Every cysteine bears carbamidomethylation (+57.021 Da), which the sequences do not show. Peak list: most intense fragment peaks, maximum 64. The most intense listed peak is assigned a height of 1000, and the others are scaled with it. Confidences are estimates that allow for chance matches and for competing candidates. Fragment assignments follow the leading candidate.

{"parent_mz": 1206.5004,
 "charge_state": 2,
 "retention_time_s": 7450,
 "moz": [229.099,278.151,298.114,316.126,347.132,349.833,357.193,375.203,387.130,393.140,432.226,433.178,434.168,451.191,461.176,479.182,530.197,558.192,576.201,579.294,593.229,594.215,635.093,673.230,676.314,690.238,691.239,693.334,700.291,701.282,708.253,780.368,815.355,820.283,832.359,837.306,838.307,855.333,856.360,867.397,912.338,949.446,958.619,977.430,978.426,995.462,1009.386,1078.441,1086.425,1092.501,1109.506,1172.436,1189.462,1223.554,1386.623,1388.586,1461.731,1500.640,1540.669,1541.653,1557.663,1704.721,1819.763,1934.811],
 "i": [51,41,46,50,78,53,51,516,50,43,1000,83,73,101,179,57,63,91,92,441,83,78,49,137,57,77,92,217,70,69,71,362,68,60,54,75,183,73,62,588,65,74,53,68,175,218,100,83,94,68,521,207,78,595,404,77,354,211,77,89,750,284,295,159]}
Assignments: 278.151 = y2 +MK, 375.203 = y3 +P, 432.226 = y4 +G, 579.294 = y5 +F, 693.334 = y6 +N, 780.368 = y7 +S, 867.397 = y8 +S, 995.462 = y9 +Q, 1109.506 = y10 +N, 1223.554 = y11 +N, 1386.623 = y12 +Y, 1500.640 = y13 +N, 1557.663 = y14 +G, 1704.721 = y15 +F, 1819.763 = y16 +D, 316.126 = b5, 479.182 = b6 +Y, 593.229 = b7 +N, 708.253 = b8 +D, 855.333 = b9 +F, 912.338 = b10 +G, 1189.462 = b12 +NY, 357.193 = y3-H2O, 676.314 = y6-NH3, 978.426 = y9-NH3, 1540.669 = y14-NH3, 298.114 = b5-H2O, 461.176 = b6-H2O, 576.201 = b7-NH3, 690.238 = b8-H2O, 691.239 = b8-NH3, 837.306 = b9-H2O, 838.307 = b9-NH3, 1172.436 = b12-NH3, 451.191 = a6, 229.099 = internal PM, 393.140 = internal YND, 434.168 = internal NDFG
Best candidate: GGGGSYNDFGNYNNQSSNFGPMK, very strong
Precursor error: -0.4 ppm; Precursor neutral mass: 2410.986 Da; Order not fixed by the main ion series: G1-S5, M22-K23

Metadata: The sample originates from Homo sapiens. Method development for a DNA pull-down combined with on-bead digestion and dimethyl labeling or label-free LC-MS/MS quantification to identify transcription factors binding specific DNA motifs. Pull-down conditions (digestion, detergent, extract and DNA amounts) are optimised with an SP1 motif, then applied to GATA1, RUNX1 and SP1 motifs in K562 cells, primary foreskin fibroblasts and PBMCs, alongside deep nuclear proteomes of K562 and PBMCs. Fragmentation technique: HCD.